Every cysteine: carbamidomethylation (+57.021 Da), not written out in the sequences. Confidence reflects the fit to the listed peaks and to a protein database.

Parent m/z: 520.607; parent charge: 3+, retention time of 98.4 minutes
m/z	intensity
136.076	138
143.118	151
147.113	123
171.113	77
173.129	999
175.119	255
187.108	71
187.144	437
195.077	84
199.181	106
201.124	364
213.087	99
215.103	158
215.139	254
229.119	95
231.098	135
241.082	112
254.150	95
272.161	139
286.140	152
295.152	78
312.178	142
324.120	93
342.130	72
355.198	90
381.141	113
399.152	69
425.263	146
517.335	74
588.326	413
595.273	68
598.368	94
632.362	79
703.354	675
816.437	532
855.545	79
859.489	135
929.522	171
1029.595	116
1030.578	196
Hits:
1. EETGLTLIDYIHR (0.99)
Organism: Fusobacterium nucleatum; Order taken from the database: E1-L5
Fragment assignments: {"175.12": "y1+ +R", "312.18": "y2+ +H", "425.26": "y3+ +I", "588.33": "y4+ +Y", "703.35": "y5+ +D", "816.44": "y6+ +I", "929.52": "y7+ +L", "1030.58": "y8+ +T", "295.15": "y2-NH3+", "241.08": "b2-H2O+", "342.13": "b3-H2O+", "399.15": "b4-H2O+", "231.10": "a2+", "143.12": "internal-GL-CO", "171.11": "internal-GL", "187.14": "internal-LT-CO", "215.14": "internal-LT", "229.12": "internal-ID", "254.15": "internal-TGL-H2O", "272.16": "internal-TGL", "136.08": "imm. Y"}
Apparently also in the isolation window: SIVDLGLNIDKLEK, charge 3, m/z 519.63; its peaks: y1+ 147.11, b2+ 201.12, y4+ 517.34, y5+ 632.36, y7+ 859.49, y9+ 1029.60

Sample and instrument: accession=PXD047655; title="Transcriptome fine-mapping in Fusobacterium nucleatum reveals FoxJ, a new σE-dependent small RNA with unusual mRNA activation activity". Sample: Fusobacterium nucleatum subsp. nucleatum ATCC 23726. The digestion used trypsin. Instrument: Orbitrap Fusion, HCD.